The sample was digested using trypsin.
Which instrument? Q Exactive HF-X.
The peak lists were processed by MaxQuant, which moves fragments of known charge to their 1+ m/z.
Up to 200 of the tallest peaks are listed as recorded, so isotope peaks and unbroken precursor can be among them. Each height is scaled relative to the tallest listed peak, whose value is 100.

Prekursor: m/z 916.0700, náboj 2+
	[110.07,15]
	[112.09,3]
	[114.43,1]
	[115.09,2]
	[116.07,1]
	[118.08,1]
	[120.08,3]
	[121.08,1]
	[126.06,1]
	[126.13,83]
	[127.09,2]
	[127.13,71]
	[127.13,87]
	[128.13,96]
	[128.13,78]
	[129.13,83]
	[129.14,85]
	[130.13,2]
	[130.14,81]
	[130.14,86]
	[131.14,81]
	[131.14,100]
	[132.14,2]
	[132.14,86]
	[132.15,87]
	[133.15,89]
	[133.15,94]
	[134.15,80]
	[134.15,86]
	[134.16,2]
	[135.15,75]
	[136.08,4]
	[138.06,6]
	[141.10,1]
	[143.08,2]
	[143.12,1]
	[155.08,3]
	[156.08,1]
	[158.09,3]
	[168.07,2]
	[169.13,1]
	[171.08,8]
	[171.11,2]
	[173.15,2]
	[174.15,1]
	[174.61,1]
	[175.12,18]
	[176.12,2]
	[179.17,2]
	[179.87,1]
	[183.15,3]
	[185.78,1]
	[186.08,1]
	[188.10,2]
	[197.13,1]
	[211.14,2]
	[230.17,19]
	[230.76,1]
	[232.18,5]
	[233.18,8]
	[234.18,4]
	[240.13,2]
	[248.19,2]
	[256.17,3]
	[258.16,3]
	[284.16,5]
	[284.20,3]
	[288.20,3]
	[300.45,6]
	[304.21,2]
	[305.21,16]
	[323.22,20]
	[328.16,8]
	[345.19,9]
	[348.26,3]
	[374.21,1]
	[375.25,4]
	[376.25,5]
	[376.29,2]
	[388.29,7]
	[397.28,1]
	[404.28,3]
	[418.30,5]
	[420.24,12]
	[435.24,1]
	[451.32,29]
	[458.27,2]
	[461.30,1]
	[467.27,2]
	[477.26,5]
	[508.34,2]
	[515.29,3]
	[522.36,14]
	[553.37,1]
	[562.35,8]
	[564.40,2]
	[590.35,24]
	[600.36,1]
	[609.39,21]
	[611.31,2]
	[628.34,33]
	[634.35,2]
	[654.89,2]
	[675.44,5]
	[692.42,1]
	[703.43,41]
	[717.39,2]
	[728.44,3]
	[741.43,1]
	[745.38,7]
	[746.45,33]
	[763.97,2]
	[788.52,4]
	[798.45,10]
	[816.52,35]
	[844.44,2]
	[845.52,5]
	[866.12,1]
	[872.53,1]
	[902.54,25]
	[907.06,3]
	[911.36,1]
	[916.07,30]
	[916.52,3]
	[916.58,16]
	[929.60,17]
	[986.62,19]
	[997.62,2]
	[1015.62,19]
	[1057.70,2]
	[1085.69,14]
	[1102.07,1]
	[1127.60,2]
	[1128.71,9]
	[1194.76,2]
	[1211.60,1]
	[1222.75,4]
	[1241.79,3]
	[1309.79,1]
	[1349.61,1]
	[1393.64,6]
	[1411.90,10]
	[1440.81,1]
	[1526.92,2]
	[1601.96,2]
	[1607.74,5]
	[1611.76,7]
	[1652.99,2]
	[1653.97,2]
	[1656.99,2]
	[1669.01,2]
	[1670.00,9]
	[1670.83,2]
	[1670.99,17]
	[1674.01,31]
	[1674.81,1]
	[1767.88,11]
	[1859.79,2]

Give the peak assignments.
mz,ion
451.32,y(1) +K(+304.21)
522.36,y(2) +A
609.39,y(3) +S
746.45,y(4) +H
845.52,y(5) +V
902.54,y(6) +G
1015.62,y(7) +I
1128.71,y(8) +I
1241.79,y(9) +L
1411.90,y(11) +GL
420.24,b(1) +(+304.21)-D
477.26,b(2) +G
590.35,b(3) +L
703.43,b(4) +L
816.52,b(5) +I
929.60,b(6) +I
986.62,b(7) +G
1085.69,b(8) +V
1222.75,b(9) +H
1309.79,b(10) +S
728.44,y(4)-H2O
997.62,y(7)-H2O
562.35,a(3)
675.44,a(4)
788.52,a(5)
1057.70,a(8)
1194.76,a(9)
907.06,precursor-H2O++
916.07,precursor++
143.12,int(GL-CO)
171.11,int(GL)
284.20,int(GLL)
397.28,int(GLLI)
110.07,H immonium
305.21,whole tag
126.13,reporter ion
127.13,reporter ion
127.13,reporter ion
128.13,reporter ion
128.13,reporter ion
129.13,reporter ion
129.14,reporter ion
130.13,reporter ion
130.14,reporter ion
130.14,reporter ion
131.14,reporter ion
131.14,reporter ion
132.14,reporter ion
132.14,reporter ion
132.15,reporter ion
133.15,reporter ion
133.15,reporter ion
134.15,reporter ion
134.15,reporter ion
134.16,reporter ion
135.15,reporter ion
916.58,precursor++ M+1

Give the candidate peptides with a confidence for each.
(+304.21)-DGLLIIGVHSAK(+304.21)
How sure: almost certain, 99%

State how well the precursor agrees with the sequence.
Referenced to the computed m/z of 916.0685, the error is +1.7 ppm.

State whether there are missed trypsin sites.
No site was missed.